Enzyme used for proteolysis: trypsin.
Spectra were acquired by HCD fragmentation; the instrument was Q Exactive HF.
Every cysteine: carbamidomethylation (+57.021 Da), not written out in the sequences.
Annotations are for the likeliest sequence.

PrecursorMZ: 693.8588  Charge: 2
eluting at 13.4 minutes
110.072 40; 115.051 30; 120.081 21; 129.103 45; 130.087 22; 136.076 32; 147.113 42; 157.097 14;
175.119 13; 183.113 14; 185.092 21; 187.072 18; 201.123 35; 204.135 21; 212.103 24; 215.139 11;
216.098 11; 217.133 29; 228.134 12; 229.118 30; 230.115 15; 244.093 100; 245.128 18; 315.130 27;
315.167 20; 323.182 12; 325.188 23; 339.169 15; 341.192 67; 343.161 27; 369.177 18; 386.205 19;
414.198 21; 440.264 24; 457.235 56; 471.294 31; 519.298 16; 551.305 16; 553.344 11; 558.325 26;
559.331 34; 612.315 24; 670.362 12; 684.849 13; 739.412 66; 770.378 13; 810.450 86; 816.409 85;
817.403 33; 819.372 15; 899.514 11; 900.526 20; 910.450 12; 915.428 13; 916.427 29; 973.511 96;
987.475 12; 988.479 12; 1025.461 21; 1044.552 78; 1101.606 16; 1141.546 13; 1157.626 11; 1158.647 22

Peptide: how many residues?
Residues: 14.

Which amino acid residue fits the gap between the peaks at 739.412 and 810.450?
Spacing 71.038 -> alanine (A), residue mass 71.037.

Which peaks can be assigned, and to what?
ion	m/z
y1 +K	147.113
y2 +G	204.135
y3 +H	341.192
y4 +V	440.264
y5 +I	553.344
y7 +GE	739.412
y8 +A	810.450
y9 +Y	973.511
y10 +A	1044.552
b2 +GG	115.051
b3 +E	244.093
b4 +V	343.161
b5 +A	414.198
y1-H2O	129.103
y1-NH3	130.087
y3-H2O	323.182
a3	216.098
a4	315.167
a5	386.205
p-H2O 2+	684.849
int GE	187.072
int EV-CO	201.123
int EV	229.118
immonium H	110.072
immonium Y	136.076

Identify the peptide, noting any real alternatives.
GGEVAYAGEIVHGK
Estimated confidence: good, 90%

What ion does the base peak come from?
The peak at m/z 244.093 is the ion b3, which here means the first 3 residues (GGE), charge 1+.

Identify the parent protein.
Multifunctional tryptophan biosynthesis protein (TRP3, P00937), residues 103 to 116.

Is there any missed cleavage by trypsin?
None were missed.

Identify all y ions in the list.
y1, y2, y3, y4, y5, y7, y8, y9 and y10.